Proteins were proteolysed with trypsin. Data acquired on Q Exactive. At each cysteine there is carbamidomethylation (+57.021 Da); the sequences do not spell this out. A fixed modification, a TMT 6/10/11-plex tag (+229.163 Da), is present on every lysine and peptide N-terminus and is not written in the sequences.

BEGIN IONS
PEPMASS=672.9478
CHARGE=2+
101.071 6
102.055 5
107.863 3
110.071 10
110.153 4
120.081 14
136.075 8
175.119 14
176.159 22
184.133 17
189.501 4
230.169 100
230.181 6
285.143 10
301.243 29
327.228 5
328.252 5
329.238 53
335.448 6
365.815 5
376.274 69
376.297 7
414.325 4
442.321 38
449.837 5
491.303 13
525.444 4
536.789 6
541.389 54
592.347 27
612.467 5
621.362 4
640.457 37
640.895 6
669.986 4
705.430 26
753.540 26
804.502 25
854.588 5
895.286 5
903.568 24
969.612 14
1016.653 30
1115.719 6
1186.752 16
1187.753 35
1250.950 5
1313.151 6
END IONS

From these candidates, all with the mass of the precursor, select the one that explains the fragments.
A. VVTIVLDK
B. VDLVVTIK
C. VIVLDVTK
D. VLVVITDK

Option D, VLVVITDK. Matched b and y ions per candidate: 6 for A, 4 for B, 8 for C and 14 for D.

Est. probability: 0.99
Fragment annotation: 230.169 = tag ion, 301.243 = a1, 329.238 = b1, 376.274 = y1, 414.325 = a2, 442.321 = b2, 491.303 = y2, 541.389 = b3, 592.347 = y3, 612.467 = a4, 640.457 = b4, 705.430 = y4, 753.540 = b5, 804.502 = y5, 854.588 = b6, 903.568 = y6, 969.612 = b7, 1016.653 = y7